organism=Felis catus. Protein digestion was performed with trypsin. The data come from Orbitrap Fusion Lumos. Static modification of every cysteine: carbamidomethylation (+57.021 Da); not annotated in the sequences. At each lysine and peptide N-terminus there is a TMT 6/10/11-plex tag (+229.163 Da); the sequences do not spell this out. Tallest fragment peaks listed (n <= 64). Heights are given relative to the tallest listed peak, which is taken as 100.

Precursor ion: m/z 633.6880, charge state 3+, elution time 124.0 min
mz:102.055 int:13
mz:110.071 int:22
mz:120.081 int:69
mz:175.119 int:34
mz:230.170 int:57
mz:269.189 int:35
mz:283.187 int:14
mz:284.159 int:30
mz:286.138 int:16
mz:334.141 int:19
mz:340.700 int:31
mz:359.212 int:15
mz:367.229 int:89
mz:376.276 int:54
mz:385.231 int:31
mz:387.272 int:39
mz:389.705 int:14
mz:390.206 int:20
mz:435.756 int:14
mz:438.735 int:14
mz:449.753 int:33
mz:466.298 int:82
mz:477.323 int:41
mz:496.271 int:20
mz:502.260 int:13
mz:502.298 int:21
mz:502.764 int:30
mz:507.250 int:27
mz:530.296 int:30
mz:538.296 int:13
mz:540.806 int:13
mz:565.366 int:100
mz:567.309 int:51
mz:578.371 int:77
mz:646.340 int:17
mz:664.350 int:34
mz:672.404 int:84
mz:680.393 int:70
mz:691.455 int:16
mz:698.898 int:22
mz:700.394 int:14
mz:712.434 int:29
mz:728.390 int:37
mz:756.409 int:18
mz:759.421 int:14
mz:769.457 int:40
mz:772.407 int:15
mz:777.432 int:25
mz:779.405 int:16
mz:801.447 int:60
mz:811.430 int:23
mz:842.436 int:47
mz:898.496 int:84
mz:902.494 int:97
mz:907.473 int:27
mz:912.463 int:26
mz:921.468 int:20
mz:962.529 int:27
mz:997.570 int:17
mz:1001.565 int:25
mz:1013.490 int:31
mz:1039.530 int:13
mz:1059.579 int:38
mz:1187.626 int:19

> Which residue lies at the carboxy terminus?
The residue is arginine (R).

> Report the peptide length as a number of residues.
15 residues.

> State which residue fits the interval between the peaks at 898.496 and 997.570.
The separation is 99.074, consistent with valine (V) at residue mass 99.068.

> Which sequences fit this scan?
{"HVVFGEVTEGLDVLR": "99%"}

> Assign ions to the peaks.
102.055 (imm. E); 110.071 (imm. H); 120.081 (imm. F); 175.119 (y1); 230.170 (intact tag); 283.187 (b3^2); 286.138 (int. GEV); 334.141 (int. FGE); 367.229 (b1); 385.231 (b5^2); 387.272 (y3); 449.753 (b6^2); 466.298 (b2); 502.298 (y4); 540.806 (b8-18^2); 565.366 (b3); 672.404 (y6); 712.434 (b4); 769.457 (b5); 801.447 (y7); 898.496 (b6); 902.494 (y8); 997.570 (b7); 1001.565 (y9); 1187.626 (y11)